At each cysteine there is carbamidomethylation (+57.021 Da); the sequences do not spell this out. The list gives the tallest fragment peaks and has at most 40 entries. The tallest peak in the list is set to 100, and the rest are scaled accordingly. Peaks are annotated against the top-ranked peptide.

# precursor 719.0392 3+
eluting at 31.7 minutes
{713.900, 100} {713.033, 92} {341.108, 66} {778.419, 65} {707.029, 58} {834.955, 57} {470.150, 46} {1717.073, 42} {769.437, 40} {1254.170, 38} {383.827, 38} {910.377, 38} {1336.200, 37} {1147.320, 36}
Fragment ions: y13^2 at 713.900, y14^2 at 778.419, y15^2 at 834.955, b3-NH3 at 341.108, b4-NH3 at 470.150, precursor-H2O^3 at 713.033
Call: QNDEIEIRPGLVTKDENGK
Probability correct: 0.60
Could also be: none
Measured neutral mass: 2154.096 Da

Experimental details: Species of origin: Aspergillus brasiliensis CBS 101740. Recorded for this sample: strain: CBS 101740; material: conidia; treatment: untreated control; dose: 0 J/cm2. The digesting enzyme was trypsin. The mass spectrometer was Q Exactive HF.